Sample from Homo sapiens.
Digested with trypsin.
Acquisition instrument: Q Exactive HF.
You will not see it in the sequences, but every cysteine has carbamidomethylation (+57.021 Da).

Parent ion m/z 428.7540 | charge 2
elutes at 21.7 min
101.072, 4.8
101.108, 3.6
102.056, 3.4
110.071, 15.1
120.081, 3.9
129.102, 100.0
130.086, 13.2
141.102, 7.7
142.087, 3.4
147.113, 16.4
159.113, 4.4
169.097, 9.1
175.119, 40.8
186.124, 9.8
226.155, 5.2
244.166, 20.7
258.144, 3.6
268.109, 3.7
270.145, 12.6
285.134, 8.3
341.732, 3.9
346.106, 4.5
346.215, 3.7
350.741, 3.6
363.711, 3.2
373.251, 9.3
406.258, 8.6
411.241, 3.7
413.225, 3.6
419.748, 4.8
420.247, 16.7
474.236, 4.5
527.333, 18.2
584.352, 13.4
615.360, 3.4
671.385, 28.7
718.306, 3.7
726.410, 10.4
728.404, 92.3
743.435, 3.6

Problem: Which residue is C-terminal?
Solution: Arginine, R.

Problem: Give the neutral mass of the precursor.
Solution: The value is 855.493 Da, the product of (m/z − 1.00728) and 2.

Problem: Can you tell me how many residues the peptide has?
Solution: Residue count: 9.

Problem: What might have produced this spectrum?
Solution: KGSGPAALR
Estimated confidence: confident

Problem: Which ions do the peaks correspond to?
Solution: 101.108 a1 | 169.097 b2-NH3 | 175.119 y1 | 186.124 b2 | 419.748 precursor-H2O^2 | 527.333 y5 | 584.352 y6 | 671.385 y7 | 728.404 y8

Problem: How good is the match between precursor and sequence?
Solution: That is an error of +0.9 ppm, since the calculated m/z is 428.7536.